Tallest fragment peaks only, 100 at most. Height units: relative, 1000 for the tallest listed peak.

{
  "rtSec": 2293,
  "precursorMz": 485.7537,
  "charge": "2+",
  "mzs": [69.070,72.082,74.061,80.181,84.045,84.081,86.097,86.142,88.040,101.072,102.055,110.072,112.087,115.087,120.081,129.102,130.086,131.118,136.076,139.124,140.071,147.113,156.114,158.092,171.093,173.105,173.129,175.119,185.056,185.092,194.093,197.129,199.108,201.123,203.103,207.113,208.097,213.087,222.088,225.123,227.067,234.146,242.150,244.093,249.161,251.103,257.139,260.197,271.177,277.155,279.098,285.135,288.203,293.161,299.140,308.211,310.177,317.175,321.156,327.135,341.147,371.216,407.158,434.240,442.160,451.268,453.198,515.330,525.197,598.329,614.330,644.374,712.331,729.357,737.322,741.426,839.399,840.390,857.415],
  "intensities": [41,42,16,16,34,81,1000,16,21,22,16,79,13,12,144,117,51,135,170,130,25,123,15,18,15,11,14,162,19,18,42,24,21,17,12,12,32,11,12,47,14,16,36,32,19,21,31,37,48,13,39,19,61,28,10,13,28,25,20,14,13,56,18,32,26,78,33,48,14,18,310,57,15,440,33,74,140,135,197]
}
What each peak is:
175.119	y1
288.203	y2
451.268	y3
614.330	y4
729.357	y5
857.415	y6
242.150	b2
158.092	y1-NH3
271.177	y2-NH3
434.240	y3-NH3
712.331	y5-NH3
839.399	y6-H2O
840.390	y6-NH3
225.123	b2-NH3
244.093	internal-QD
249.161	internal-YL-CO
251.103	internal-DY-CO
277.155	internal-YL
279.098	internal-DY
299.140	internal-YY-CO
327.135	internal-YY
407.158	internal-QDY
442.160	internal-DYY
84.045	Imm-Q-NH3
86.097	Imm-L/I
88.040	Imm-D
101.072	Imm-Q
112.087	Imm-R-NH3
136.076	Imm-Y
Potential peptides:
1. IQDYYLR - secure
Modifications: none
Share of listed intensity explained: 63%
Bond coverage: 6 of 6

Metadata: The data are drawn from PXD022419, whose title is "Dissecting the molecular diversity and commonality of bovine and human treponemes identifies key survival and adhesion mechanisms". The sample: organism: Treponema phagedenis; material: cell pellet. Protease used: trypsin. The experiment used Q Exactive as its mass spectrometer.